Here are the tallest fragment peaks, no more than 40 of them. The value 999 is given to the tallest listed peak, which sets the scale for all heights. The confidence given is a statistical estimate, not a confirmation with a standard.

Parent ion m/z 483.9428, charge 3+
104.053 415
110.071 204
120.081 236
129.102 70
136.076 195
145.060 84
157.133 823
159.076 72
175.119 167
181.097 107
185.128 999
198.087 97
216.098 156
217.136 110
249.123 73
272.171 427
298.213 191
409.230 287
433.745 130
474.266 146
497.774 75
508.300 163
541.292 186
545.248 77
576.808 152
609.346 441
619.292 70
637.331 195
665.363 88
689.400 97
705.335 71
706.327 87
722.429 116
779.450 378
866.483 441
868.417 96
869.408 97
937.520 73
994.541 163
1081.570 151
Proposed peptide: IALASGASGLTVHPR 50%; LALASGASGLTVHPR 50%
The I/L forms fit the peaks equally well.
Identified fragments under the best match:
mz,ion
175.12,y1
272.17,y2
409.23,y3
508.30,y4
609.35,y5
722.43,y6
779.45,y7
866.48,y8
433.75,y8++
937.52,y9
994.54,y10
497.77,y10++
1081.57,y11
541.29,y11++
576.81,y12++
185.13,b2
298.21,b3
157.13,a2
145.06,internal SG
159.08,internal AS
198.09,internal ASG-H2O
216.10,internal ASG
110.07,Imm-H

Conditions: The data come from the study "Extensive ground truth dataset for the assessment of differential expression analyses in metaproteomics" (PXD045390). The peptides come from proteins digested with trypsin. Instrument and fragmentation method: Orbitrap Exploris 480, HCD.